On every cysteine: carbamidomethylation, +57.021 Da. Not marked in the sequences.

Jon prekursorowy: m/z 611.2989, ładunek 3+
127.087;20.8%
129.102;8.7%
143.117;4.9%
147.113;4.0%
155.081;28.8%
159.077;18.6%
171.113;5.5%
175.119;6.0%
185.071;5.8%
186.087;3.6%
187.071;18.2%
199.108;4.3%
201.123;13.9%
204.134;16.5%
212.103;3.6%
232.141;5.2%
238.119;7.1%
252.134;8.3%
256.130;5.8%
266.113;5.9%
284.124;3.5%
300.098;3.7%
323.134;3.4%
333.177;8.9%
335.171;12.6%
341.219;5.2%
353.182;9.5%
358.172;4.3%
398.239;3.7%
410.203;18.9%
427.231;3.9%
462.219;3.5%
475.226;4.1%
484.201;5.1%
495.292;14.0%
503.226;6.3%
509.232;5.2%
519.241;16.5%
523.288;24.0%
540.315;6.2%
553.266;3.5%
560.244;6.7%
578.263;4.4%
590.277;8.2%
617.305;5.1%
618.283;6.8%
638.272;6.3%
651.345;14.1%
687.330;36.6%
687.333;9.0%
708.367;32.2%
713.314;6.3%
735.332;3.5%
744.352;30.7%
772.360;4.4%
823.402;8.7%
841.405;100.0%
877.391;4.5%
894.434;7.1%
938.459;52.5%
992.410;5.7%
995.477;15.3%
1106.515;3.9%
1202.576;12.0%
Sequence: GEPGPTGIQGPPGPAGEEGK
How sure: confident, 99%
Competing matches: none found
Modified residues: none; Calculated mass: 1830.8748 Da; Cleavages seen: 13 of 19; Observed mass: 1830.875 Da; Order not fixed by the main ion series: G1-E2, G4-Q9
Peak assignments:
841.405 y(9)
938.459 y(10)
687.330 y(7)
744.352 y(8)
155.081 internal PG
523.288 internal PGPTGI
127.087 internal PG-CO
410.203 internal PGPTG
159.077 a(2)
187.071 b(2)
519.241 y(5)
204.134 y(2)
995.477 y(11)
353.182 internal PGPT
333.177 y(3)
129.102 y(1)-H2O
252.134 internal PGP
590.277 y(6)
894.434 b(10)
266.113 b(3)-H2O
256.130 a(3)
171.113 internal GI
509.232 internal PGPAGE
484.201 internal PAGEE
143.117 internal GI-CO
199.108 internal PT
147.113 y(1)
1106.515 y(12)-NH3
186.087 internal QG
462.219 y(4)
284.124 b(3)
553.266 y(12)-H2O++
323.134 b(4)-H2O

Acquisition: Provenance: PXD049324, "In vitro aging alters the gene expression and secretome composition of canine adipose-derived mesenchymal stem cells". Taxonomy: Canis lupus familiaris. Recorded for this sample: strain: adipose-derived mesenchymal stem cells; material: secretome (conditioned culture medium); health: healthy donor; medium: serum-free DMEM low glucose, 48 h; extract: TCA/deoxycholate protein precipitation, trypsin digest. The peptides result from digestion with trypsin. Spectra were acquired on Q Exactive Plus.